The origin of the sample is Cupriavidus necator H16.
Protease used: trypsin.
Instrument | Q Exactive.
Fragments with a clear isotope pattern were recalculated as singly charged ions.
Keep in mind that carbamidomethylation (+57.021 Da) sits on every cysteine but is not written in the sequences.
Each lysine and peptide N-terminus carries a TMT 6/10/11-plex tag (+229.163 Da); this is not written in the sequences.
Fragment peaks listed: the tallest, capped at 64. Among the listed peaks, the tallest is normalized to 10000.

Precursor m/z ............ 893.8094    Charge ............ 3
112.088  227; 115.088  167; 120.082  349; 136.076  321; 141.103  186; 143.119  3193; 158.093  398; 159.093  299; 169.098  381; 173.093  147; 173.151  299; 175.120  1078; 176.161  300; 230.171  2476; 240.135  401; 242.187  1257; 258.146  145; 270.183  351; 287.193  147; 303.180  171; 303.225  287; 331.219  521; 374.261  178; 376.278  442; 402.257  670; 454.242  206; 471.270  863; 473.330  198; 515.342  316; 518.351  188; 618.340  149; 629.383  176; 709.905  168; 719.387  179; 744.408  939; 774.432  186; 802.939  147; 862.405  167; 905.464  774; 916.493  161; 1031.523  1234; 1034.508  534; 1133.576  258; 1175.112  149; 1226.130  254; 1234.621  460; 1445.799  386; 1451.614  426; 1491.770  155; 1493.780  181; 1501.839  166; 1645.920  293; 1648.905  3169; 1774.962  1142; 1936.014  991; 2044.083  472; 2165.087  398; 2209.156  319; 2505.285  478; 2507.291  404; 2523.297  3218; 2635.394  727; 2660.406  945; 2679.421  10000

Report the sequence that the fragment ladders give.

Precursor neutral mass is 2678.406 Da (m/z 893.8094, charge state 3+).

y series read C-terminus first; origin at water plus a proton (19.018):
y1 175.120: +156.102 = R
y? 303.180: +128.060 = tentatively Q, or A + G, order unknown
y? 471.270: +168.090 = tentatively A + P, order unknown
y? 618.340: +147.070 = F
y? 719.387: +101.047 = T
y? 905.464: +186.077 = W
y? 1034.508: +129.044 = E
y? 1133.576: +99.068 = V
y? 1234.621: +101.045 = T
y? 1648.905: +414.284 = tentatively G + K(+229.16), order unknown
y? 1936.014: +287.109 = tentatively T + W, order unknown
y? 2165.087: +229.073 = tentatively D + N, order unknown
From the final y ion to the full peptide (MH+): 514.33 = tentatively V + W, after taking off the terminal +229.16, order unknown

b series (read from the N-terminus; start 1.007, a proton):
b1 331.219: +330.212 = T with the terminal +229.16
b2 402.257: +71.038 = A
b3 515.342: +113.085 = L/I
b4 629.383: +114.041 = N
b5 744.408: +115.025 = D
b7 916.493: +172.085 = tentatively A + T, order unknown
b8 1031.523: +115.030 = D
b10 1445.799: +414.276 = tentatively G + K(+229.16), order unknown
b12 1645.920: +200.121 = tentatively L/I + S, or T + V, order unknown
b13 1774.962: +129.042 = E
b? 2209.156: +434.194 = unidentified residues
b? 2505.285: +296.129 = unidentified residues
Whole peptide (MH+, less water) minus the last b ion: 156.12 = R

Putting the steps together: TALND[172.085]D[414.276]TVEWTF[168.090][128.060]R. This is not a full sequence. Read L as L or I.

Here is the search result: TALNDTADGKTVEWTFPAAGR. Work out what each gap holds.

Gap 172.085 -> TA (172.085)
Gap 414.276 -> GK[TMT6plex] (414.279)
Gap 168.090 -> PA (168.090)
Gap 128.060 -> AG (128.059)
Peptide mass: 2678.407 Da (calculated).

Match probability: 99%
Peak identities: 175.120 (y1+ +R), 303.180 (y3+ +AG), 471.270 (y5+ +PA), 618.340 (y6+ +F), 719.387 (y7+ +T), 905.464 (y8+ +W), 1034.508 (y9+ +E), 1133.576 (y10+ +V), 1234.621 (y11+ +T), 1648.905 (y13+ +GK), 1936.014 (y16+ +TAD), 2165.087 (y18+ +ND), 1175.112 (y20++ +AL), 331.219 (b1+ +T), 402.257 (b2+ +A), 515.342 (b3+ +L), 629.383 (b4+ +N), 744.408 (b5+ +D), 916.493 (b7+ +TA), 1031.523 (b8+ +D), 1445.799 (b10+ +GK), 1645.920 (b12+ +TV), 1774.962 (b13+ +E), 2209.156 (b16+ +WTF), 2505.285 (b20+), 158.093 (y1-NH3+), 454.242 (y5-NH3+), 2044.083 (b15-H2O+), 303.225 (a1+), 374.261 (a2+), 2679.421 (precursor+), 240.135 (int(PAA)), 112.088 (Imm-R-NH3), 120.082 (Imm-F), 159.093 (Imm-W), 230.171 (intact tag)